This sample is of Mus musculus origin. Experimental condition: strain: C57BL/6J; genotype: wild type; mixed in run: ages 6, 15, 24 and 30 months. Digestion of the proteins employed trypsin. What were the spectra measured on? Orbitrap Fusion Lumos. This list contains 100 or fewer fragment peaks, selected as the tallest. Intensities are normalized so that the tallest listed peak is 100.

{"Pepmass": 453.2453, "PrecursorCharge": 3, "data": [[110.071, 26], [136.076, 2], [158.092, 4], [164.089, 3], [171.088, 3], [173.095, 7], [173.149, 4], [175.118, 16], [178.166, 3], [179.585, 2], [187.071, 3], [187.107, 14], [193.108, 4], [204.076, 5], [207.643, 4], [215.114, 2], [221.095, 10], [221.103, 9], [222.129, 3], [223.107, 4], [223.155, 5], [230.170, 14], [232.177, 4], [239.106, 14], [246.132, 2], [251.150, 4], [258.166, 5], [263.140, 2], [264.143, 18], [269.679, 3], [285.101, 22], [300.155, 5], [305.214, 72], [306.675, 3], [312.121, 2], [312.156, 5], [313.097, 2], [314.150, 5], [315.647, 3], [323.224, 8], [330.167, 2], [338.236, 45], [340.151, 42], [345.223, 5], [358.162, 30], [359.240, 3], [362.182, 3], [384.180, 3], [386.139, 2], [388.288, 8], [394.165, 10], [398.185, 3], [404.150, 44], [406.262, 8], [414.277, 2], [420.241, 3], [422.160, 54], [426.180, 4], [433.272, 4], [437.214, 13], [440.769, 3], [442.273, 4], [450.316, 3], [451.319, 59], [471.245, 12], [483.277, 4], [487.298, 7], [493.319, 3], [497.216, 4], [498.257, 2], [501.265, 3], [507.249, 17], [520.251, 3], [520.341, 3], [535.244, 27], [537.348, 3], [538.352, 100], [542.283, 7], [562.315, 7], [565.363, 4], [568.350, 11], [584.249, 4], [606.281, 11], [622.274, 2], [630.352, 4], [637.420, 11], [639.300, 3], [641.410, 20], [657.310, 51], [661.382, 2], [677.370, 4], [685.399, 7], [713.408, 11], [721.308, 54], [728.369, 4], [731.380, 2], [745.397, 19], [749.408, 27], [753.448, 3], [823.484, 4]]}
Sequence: HM(ox)HIADVSK(tmtpro) (confidence 90%); alternatively H(ox)MHIADVSK(tmtpro) (confidence 5%)
Modifications: oxidation on M2 and a TMTpro tag on K9
Theoretical neutral mass: 1356.7145 Da
Mass error: -0.3 ppm
Matched intensity: 56%
Protein's organism: Mus musculus
Observed mass: 1356.714 Da
Order taken from the database: H1-M2
Peak annotations under the best match:
  110.071 imm. H
  221.103 b2-CH4SO
  269.679 y2^2
  285.101 b2
  300.155 int. IAD
  305.214 intact tag
  358.162 b3-CH4SO
  394.165 a3
  398.185 int. M(ox)HI
  404.150 b3-H2O
  422.160 b3
  437.214 int. HIAD
  451.319 y1
  471.245 b4-CH4SO
  507.249 a4
  520.341 y2-H2O
  535.244 b4
  538.352 y2
  542.283 b5-CH4SO
  606.281 b5
  637.420 y3
  657.310 b6-CH4SO
  721.308 b6
  823.484 y5